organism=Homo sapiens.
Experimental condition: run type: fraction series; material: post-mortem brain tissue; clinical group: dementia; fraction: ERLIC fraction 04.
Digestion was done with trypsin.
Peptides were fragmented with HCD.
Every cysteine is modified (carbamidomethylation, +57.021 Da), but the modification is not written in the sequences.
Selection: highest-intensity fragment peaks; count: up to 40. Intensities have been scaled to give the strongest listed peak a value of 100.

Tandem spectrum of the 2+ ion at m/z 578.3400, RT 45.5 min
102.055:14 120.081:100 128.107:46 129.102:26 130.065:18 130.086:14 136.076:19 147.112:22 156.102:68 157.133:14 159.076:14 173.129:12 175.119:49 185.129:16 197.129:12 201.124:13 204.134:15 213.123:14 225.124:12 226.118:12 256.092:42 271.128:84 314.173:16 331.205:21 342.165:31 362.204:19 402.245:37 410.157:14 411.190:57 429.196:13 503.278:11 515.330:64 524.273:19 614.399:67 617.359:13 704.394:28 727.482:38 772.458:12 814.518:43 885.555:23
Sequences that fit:
1) [Acetyl]-LDASLVIAGVR 99%
PTMs: acetylation on the N-terminus; Theoretical neutral mass: 1154.6659 Da; Precursor error: -0.4 ppm; Explained intensity: 64%; Backbone bonds with an ion: 9 of 10; Protein: Hyaluronan and proteoglycan link protein 2 (HAPLN2, Q9GZV7); Residues: 109-119
Assigned peaks: 128.107 a1 | 156.102 b1 | 157.133 internal IA-28 | 159.076 internal AS | 173.129 internal SL-28 | 175.119 y1 | 185.129 internal IA | 201.124 internal SL | 271.128 b2 | 314.173 a3 | 331.205 y3 | 342.165 b3 | 402.245 y4 | 411.190 b4-18 | 429.196 b4 | 515.330 y5 | 524.273 b5-18 | 614.399 y6 | 727.482 y7 | 814.518 y8 | 885.555 y9